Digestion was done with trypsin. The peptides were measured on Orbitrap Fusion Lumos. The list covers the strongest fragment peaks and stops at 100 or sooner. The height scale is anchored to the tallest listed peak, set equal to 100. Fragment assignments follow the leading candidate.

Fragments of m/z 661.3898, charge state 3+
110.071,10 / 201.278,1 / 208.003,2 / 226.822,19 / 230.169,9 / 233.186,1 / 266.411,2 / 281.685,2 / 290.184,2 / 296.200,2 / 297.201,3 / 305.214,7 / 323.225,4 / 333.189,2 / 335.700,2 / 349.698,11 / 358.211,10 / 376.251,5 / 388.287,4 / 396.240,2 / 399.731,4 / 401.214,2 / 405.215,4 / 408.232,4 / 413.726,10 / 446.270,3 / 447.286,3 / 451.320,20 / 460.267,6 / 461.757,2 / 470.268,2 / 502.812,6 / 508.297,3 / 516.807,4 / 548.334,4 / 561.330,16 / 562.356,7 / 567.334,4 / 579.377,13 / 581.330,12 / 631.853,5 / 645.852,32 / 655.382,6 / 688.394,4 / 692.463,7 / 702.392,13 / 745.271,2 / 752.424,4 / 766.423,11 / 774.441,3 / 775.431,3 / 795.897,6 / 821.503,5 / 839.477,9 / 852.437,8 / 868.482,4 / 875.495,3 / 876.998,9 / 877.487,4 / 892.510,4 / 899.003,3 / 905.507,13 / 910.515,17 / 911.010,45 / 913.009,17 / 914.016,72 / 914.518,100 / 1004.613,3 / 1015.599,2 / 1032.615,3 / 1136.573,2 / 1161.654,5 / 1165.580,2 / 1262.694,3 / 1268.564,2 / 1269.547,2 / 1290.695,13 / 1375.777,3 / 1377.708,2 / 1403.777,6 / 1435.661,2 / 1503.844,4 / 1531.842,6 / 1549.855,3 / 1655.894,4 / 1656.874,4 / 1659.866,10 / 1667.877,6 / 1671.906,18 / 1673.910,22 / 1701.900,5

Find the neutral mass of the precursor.
By the relation M = (m/z − 1.00728) × 3, M is 1981.148 Da.

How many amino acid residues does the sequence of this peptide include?
11 amino acid residues.

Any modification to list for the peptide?
Yes. Modification entry: a TMTpro tag on the N-terminus and a TMTpro tag on K11.

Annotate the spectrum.
451.320 (y1), 579.377 (y2), 692.463 (y3), 821.503 (y4), 562.356 (b2), 281.685 (b2^2+), 396.240 (b4^2+), 460.267 (b5^2+), 1032.615 (b6), 516.807 (b6^2+), 1161.654 (b7), 581.330 (b7^2+), 1290.695 (b8), 645.852 (b8^2+), 1403.777 (b9), 702.392 (b9^2+), 1531.842 (b10), 766.423 (b10^2+), 774.441 (b4-NH3), 508.297 (b6-NH3^2+), 1004.613 (a6), 1262.694 (a8), 1375.777 (a9), 1503.844 (a10), 655.382 (prec-H2O^3+), 305.214 (intact tag)

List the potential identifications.
[+304.2071]-TRTQQIEELQK[+304.2071] 0.99

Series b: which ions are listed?
b2, b4, b5, b6, b7, b8, b9 and b10.

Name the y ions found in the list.
y1, y2, y3 and y4.

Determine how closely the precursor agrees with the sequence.
A theoretical m/z of 661.3891 puts the error at +1.1 ppm.

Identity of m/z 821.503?
m/z 821.503 corresponds to y4, i.e. the last 4 residues (ELQK), charge 1+.